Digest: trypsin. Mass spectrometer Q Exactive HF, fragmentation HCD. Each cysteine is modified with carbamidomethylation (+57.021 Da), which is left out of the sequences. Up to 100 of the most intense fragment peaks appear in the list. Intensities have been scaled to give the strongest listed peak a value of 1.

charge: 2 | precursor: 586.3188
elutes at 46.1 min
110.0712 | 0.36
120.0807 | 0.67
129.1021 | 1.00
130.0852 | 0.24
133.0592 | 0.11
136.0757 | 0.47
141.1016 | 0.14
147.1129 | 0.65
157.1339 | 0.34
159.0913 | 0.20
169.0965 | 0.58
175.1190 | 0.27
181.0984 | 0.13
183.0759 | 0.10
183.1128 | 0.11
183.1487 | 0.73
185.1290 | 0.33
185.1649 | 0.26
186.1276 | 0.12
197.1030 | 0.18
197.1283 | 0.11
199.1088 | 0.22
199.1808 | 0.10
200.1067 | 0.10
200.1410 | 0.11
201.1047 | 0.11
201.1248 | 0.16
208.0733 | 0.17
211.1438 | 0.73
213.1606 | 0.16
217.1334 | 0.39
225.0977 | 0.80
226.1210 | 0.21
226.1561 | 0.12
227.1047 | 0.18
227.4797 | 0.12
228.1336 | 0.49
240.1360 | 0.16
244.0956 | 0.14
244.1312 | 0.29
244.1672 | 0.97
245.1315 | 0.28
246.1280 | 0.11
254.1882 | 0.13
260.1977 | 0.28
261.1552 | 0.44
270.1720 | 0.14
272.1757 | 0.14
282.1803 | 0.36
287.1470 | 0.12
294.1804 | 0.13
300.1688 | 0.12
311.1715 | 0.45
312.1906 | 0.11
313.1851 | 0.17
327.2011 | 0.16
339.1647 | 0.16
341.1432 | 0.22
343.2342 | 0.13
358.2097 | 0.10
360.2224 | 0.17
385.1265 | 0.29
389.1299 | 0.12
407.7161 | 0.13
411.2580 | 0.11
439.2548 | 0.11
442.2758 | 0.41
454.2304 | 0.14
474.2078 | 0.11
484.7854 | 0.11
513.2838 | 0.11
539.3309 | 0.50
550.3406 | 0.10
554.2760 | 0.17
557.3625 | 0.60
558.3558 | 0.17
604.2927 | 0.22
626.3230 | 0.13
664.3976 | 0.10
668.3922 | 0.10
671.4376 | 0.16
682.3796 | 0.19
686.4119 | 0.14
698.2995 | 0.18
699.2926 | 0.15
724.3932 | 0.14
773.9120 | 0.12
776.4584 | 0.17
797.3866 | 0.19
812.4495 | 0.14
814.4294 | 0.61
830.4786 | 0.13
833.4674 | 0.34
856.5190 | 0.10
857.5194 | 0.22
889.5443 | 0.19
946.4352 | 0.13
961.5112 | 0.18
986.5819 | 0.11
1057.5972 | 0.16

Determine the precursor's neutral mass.
1170.623 Da [(m/z − 1.00728) × 2].

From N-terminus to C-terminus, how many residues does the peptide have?
Its length is 10 residues.

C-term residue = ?
Asparagine, i.e. N.

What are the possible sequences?
LPFPIIDDKN
Match confidence: highly likely, 95%

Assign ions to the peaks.
133.0592 y1
261.1552 y2
604.2927 y5
814.4294 y7
407.7161 y7++
961.5112 y8
211.1438 b2
358.2097 b3
244.1312 y2-NH3
550.3406 b5-H2O
183.1487 a2
120.0807 imm(F)

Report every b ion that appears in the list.
b2 and b3.

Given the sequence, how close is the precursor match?
The calculated m/z is 586.3215, so the error is -4.6 ppm.